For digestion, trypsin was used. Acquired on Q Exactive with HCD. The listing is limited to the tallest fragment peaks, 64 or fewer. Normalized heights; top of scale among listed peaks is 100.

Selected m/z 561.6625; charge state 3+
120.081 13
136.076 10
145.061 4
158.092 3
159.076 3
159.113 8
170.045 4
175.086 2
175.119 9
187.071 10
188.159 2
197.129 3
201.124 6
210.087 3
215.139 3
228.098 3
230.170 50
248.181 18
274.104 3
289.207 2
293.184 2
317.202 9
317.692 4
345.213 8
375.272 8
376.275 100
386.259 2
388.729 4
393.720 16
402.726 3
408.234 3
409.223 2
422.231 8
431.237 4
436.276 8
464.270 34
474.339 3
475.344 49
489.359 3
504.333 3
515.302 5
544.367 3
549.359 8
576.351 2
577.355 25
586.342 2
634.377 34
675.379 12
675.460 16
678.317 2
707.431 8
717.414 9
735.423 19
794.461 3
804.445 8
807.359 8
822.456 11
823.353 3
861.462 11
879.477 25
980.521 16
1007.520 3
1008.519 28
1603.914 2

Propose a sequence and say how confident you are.
[+229.1629]-SFLGTSGELSVK[+229.1629]
Assignment confidence: confident, 99%

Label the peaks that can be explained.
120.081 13 Imm-F
136.076 10 ?
145.061 4 internal SG
158.092 3 ?
159.076 3 internal GT
159.113 8 ?
170.045 4 ?
175.086 2 ?
175.119 9 ?
187.071 10 internal GE
188.159 2 ?
197.129 3 ?
201.124 6 internal LS
210.087 3 ?
215.139 3 ?
228.098 3 ?
230.170 50 cleaved tag
248.181 18 ?
274.104 3 internal SGE
289.207 2 a1+
293.184 2 ?
317.202 9 b1+
317.692 4 ?
345.213 8 ?
375.272 8 ?
376.275 100 y1+
386.259 2 ?
388.729 4 ?
393.720 16 ?
402.726 3 ?
408.234 3 ?
409.223 2 ?
422.231 8 ?
431.237 4 ?
436.276 8 a2+
464.270 34 b2+
474.339 3 ?
475.344 49 y2+
489.359 3 ?
504.333 3 ?
515.302 5 ?
544.367 3 y3-H2O+
549.359 8 a3+
576.351 2 ?
577.355 25 b3+
586.342 2 ?
634.377 34 b4+
675.379 12 y11-NH3++
675.460 16 y4+
678.317 2 ?
707.431 8 a5+
717.414 9 b5-H2O+
735.423 19 b5+
794.461 3 a6+
804.445 8 b6-H2O+
807.359 8 ?
822.456 11 b6+
823.353 3 ?
861.462 11 b7-H2O+
879.477 25 b7+
980.521 16 a8+
1007.520 3 ?
1008.519 28 b8+
1603.914 2 ?

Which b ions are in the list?
b1, b2, b3, b4, b5, b6, b7 and b8.